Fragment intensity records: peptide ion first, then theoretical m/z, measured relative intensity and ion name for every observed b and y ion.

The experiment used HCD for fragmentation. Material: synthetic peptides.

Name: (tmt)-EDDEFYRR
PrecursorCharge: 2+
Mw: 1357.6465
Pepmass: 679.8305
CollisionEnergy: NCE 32
x: [175.119, 331.220, 359.213, 443.214, 474.240, 500.728, 589.267, 592.775, 718.309, 770.394, 865.378, 885.421, 1028.441, 1184.542]
ab: [100, 4, 8, 5, 31, 5, 32, 23, 11, 18, 7, 20, 6, 42]
ion: ["y1", "y2", "b1", "y6++", "b2", "y7++", "b3", "b7++", "b4", "y5", "b5", "y6", "b6", "b7"]

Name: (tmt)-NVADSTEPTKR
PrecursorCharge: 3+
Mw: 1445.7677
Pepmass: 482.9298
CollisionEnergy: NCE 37
x: [175.119, 251.161, 303.214, 344.213, 404.262, 443.282, 501.314, 514.319, 629.346, 630.357, 716.378, 731.405, 817.425, 818.437, 933.464, 946.468, 1004.501]
ab: [49, 15, 5, 23, 17, 62, 100, 30, 72, 32, 18, 8, 10, 13, 8, 5, 5]
ion: ["y1", "y4++", "y2", "b1", "y3", "b2", "y4", "b3", "b4", "y5", "b5", "y6", "b6", "y7", "y8", "b7", "y9"]

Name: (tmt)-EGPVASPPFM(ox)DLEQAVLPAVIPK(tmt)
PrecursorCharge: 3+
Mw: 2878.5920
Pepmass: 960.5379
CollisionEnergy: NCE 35
x: [359.213, 376.276, 416.234, 427.289, 473.328, 586.413, 612.355, 683.393, 685.481, 756.518, 770.425, 853.571, 867.477, 966.655, 1065.723, 1111.599, 1258.634, 1373.661, 1486.745, 1615.787]
ab: [4, 12, 3, 1, 100, 17, 13, 30, 4, 3, 72, 49, 3, 7, 3, 8, 6, 6, 4, 4]
ion: ["b1", "y1", "b2", "y6++", "y2", "y3", "b4", "b5", "y4", "y5", "b6", "y6", "b7", "y7", "y8", "b9", "b10", "b11", "b12", "b13"]

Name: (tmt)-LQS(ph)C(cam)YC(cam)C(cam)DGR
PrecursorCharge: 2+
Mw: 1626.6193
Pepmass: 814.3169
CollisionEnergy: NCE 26
x: [175.119, 232.140, 343.254, 347.167, 471.313, 507.198, 667.229, 830.292, 961.405, 990.323, 1396.493]
ab: [8, 100, 30, 5, 22, 5, 9, 7, 4, 22, 14]
ion: ["y1", "y2", "b1", "y3", "b2", "y4", "y5", "y6", "b5", "y7", "b8"]

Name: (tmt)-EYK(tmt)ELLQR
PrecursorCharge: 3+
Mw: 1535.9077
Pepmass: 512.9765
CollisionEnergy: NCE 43
x: [175.119, 303.178, 359.213, 416.262, 440.271, 504.792, 508.327, 522.276, 529.346, 561.334, 589.858, 617.876, 658.388, 681.905]
ab: [67, 9, 22, 7, 24, 100, 3, 7, 17, 44, 13, 12, 6, 11]
ion: ["y1", "y2", "b1", "y3", "b3++", "b4++", "y6++", "b2", "y4", "b5++", "y7++", "b6++", "y5", "b7++"]

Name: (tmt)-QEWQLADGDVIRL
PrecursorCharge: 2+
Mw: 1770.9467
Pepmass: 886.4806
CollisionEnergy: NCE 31
x: [288.203, 358.229, 401.287, 487.271, 500.355, 615.382, 672.404, 787.431, 801.409, 820.933, 858.468, 914.493, 971.552, 985.530, 1099.611, 1100.557, 1157.579, 1272.606, 1285.690, 1371.674, 1414.733, 1484.758]
ab: [5, 30, 5, 41, 58, 2, 100, 6, 26, 27, 14, 20, 13, 12, 10, 52, 1, 27, 16, 7, 12, 3]
ion: ["y2", "b1", "y3", "b2", "y4", "y5", "y6", "y7", "b4", "b12++", "y8", "b5", "y9", "b6", "y10", "b7", "b8", "b9", "y11", "b10", "y12", "b11"]